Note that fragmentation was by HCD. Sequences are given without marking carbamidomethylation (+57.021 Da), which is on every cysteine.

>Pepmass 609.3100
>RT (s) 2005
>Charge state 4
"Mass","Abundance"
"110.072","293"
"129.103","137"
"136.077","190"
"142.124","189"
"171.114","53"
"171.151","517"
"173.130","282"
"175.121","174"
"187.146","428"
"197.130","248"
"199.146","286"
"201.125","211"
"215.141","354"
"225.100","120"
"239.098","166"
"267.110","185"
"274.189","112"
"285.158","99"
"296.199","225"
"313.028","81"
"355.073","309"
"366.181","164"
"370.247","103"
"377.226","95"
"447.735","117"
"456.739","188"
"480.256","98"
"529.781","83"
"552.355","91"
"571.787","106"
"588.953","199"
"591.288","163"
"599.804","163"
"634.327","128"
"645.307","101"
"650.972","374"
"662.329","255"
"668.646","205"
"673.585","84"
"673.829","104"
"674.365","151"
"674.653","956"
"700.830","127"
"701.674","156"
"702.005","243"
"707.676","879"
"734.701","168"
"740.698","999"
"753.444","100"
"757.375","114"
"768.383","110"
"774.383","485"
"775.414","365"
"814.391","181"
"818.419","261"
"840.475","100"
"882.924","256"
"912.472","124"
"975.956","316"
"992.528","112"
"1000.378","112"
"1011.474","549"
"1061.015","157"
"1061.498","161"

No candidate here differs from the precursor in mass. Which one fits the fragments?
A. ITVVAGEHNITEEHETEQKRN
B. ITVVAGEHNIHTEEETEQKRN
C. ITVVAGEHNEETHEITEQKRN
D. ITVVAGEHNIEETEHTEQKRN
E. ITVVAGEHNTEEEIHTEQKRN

D fits best.

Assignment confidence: 0.99
Identified fragments:
* 674.365 = y5
* 775.414 = y6
* 912.472 = y7
* 456.739 = y7^2
* 571.787 = y9^2
* 700.830 = y11^2
* 757.375 = y12^2
* 814.391 = y13^2
* 882.924 = y14^2
* 588.953 = y14^3
* 975.956 = y16^2
* 650.972 = y16^3
* 1011.474 = y17^2
* 674.653 = y17^3
* 1061.015 = y18^2
* 707.676 = y18^3
* 740.698 = y19^3
* 774.383 = y20^3
* 215.141 = b2
* 447.735 = y7-H2O^2
* 197.130 = b2-H2O
* 296.199 = b3-H2O
* 187.146 = a2
* 171.114 = internal VA
* 171.151 = internal VV-CO
* 173.130 = internal TV-CO
* 199.146 = internal VV
* 201.125 = internal TV
* 267.110 = internal EH
* 110.072 = imm(H)